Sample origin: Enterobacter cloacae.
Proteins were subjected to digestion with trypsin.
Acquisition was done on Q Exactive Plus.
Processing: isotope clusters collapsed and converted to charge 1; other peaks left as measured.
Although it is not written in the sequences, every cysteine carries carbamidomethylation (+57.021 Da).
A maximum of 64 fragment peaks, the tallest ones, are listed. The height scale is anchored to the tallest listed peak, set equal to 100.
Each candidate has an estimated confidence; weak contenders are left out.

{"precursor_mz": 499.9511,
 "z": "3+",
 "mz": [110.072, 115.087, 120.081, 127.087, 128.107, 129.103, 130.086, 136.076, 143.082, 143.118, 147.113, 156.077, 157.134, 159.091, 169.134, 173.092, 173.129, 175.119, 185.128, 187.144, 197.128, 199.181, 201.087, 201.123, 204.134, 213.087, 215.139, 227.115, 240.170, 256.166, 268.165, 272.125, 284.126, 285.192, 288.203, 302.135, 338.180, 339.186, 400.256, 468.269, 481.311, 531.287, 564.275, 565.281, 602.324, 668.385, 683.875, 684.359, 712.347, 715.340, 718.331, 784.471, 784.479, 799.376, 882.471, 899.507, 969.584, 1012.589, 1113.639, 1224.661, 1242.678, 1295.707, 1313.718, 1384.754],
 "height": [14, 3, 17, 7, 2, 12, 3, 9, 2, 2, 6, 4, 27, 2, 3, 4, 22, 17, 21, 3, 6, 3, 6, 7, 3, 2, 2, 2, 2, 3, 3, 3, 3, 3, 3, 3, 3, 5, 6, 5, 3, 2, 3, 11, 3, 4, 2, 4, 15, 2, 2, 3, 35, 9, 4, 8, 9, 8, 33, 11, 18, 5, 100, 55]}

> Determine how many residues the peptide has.
Residues: 14.

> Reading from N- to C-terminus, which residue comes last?
Arginine [R].

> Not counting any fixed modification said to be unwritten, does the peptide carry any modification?
No.

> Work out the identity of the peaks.
y1 175.119
y7 784.479
y8 899.507
y9 1012.589
y10 1113.639
y11 1242.678
y12 1313.718
y13 1384.754
b2 185.128
b3 256.166
y4-NH3 468.269
y6-NH3 668.385
y11-H2O 1224.661
y12-H2O 1295.707
y13-H2O²⁺ 683.875
a2 157.134
AA-CO internal 115.087
AA internal 143.082
AE-CO internal 173.092
SL-CO internal 173.129
TI-CO internal 187.144
TI-H2O internal 197.128
AE internal 201.087
SL internal 201.123
TI internal 215.139
LPG internal 268.165
AAE internal 272.125
AET-H2O internal 284.126
AET internal 302.135

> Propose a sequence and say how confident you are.
LAAETIDVSLPGRR [99%]

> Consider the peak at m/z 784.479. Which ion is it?
The m/z 784.479 peak is y7, meaning the last 7 residues (VSLPGRR), charge 1+.